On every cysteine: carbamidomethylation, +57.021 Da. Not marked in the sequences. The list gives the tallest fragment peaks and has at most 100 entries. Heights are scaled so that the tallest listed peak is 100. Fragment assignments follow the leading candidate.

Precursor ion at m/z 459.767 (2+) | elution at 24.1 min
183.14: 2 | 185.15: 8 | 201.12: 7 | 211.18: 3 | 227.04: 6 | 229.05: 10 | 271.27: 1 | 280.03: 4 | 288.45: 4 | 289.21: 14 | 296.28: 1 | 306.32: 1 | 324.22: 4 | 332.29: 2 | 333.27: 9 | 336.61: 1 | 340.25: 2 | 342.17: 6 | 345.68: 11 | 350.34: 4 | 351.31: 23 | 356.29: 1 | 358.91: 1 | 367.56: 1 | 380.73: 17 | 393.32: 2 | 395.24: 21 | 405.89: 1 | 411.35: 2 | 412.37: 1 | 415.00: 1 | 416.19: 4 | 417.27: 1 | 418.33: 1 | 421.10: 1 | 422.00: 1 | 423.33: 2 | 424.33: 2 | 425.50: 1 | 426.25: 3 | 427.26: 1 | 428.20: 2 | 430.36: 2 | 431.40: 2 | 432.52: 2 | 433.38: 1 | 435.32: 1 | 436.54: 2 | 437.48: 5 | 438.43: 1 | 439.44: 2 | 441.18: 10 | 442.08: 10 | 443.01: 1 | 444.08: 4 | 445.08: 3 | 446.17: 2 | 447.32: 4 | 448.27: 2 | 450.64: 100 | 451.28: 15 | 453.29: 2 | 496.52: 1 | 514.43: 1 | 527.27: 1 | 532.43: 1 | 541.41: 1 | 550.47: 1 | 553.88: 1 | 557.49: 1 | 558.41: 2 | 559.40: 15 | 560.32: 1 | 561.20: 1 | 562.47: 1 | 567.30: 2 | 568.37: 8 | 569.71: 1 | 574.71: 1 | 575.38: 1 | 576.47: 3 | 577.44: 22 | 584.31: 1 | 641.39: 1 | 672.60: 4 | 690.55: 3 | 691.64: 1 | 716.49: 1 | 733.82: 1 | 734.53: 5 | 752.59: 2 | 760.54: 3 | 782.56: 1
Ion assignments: 185.15 (y1 +R(+10)), 351.31 (y2 +R(+10)), 577.44 (y4 +PE), 289.21 (y4²⁺), 690.55 (y5 +I), 345.68 (y5²⁺), 395.24 (y6²⁺ +V), 229.05 (b2 +EV), 342.17 (b3 +I), 439.44 (b4 +P), 568.37 (b5 +E), 734.53 (b6 +R(+10)), 333.27 (y2-H2O), 559.40 (y4-H2O), 672.60 (y5-H2O), 211.18 (b2-H2O), 324.22 (b3-H2O), 201.12 (a2), 450.64 (prec-H2O²⁺), 560.32 (y4-H2O+i), 691.64 (y5+i)
Top hit: EVIPER(+10)R(+10), probability 99%
PTMs: a heavy SILAC label on R6 and a heavy SILAC label on R7 | Bonds covered: 6 of 6 | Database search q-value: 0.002

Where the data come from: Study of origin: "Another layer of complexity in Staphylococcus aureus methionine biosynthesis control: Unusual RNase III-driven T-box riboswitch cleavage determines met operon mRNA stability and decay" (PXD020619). The sample under study is from Staphylococcus aureus subsp. aureus str. Newman. Digestion was done with trypsin. For these spectra the fragmentation method was CID. Low-resolution MS/MS; allow 0.5 m/z on fragment masses.